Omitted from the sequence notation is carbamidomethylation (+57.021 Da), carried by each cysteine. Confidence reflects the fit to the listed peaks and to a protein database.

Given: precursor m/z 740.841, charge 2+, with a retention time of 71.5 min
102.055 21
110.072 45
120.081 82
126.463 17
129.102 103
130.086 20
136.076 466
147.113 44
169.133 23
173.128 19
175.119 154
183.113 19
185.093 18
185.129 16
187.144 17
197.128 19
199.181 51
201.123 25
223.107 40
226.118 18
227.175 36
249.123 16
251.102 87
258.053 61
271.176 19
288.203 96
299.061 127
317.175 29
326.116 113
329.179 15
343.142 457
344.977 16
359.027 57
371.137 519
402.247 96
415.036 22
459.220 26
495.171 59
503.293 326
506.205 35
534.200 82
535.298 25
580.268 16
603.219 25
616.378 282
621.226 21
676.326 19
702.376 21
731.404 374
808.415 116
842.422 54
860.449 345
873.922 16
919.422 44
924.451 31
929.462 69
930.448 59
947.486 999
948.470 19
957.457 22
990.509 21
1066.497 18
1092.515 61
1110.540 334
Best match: CN(-17.03)IYSEDITNLR, probability 0.75
Explained peaks: y8 = 947.486 | b3 = 371.137 | imm. Y = 136.076 | a3 = 343.142 | y6 = 731.404 | y7 = 860.449 | y9 = 1110.540 | y4 = 503.293 | y5 = 616.378 | y1 = 175.119 | y2 = 288.203 | y3 = 402.247 | YS internal = 251.102 | b4 = 534.200 | y8-H2O = 929.462 | y9-H2O = 1092.515 | b2 = 258.053 | YSED internal = 495.171 | y8-NH3 = 930.448 | YS-CO internal = 223.107 | a4 = 506.205 | b5-H2O = 603.219 | b5 = 621.226 | imm. E = 102.055 | y2-NH3 = 271.176

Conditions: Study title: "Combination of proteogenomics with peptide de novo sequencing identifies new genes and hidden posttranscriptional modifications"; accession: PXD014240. Organism of origin: Sordaria macrospora. Enzyme used for proteolysis: trypsin.